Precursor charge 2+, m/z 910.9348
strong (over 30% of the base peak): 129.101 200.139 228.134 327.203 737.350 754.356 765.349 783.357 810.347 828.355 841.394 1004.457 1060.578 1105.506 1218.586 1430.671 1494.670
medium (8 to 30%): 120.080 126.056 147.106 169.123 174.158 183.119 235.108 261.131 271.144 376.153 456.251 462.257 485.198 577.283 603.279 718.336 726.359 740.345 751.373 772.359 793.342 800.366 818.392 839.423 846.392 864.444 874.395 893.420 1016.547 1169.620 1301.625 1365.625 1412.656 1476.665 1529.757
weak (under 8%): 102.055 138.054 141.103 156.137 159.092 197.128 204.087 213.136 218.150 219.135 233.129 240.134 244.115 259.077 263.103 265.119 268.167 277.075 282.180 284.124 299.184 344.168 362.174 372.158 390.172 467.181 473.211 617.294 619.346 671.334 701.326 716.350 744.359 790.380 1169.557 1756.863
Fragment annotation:
462.257	y4
577.283	y5 +D
740.345	y6 +Y
841.394	y7 +T
1004.457	y8 +Y
1105.506	y9 +T
1218.586	y10 +L
1365.625	y11 +M[Oxidation]
1494.670	y12 +E
228.134	b2 +NL
327.203	b3 +V
456.251	b4 +E
603.279	b5 +M[Oxidation]
129.101	y1-H2O
1301.625	y11-CH4SO
1430.671	y12-CH4SO
1476.665	y12-H2O
200.139	a2
265.119	internal-TY
362.174	internal-M[Oxidation]LT
372.158	internal-EM[Oxidation]L-H2O
376.153	internal-VEM[Oxidation]
390.172	internal-EM[Oxidation]L
467.181	internal-TYDS
102.055	immonium E
Top candidate: NLVEM[Oxidation]LTYTYDSVEK, 99%
Formula: C80H125N17O29S | Precursor error: +0.0 ppm | Backbone bonds with an ion: 10 of 14 | Neutral mass: 1819.855 Da

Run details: enzyme=trypsin.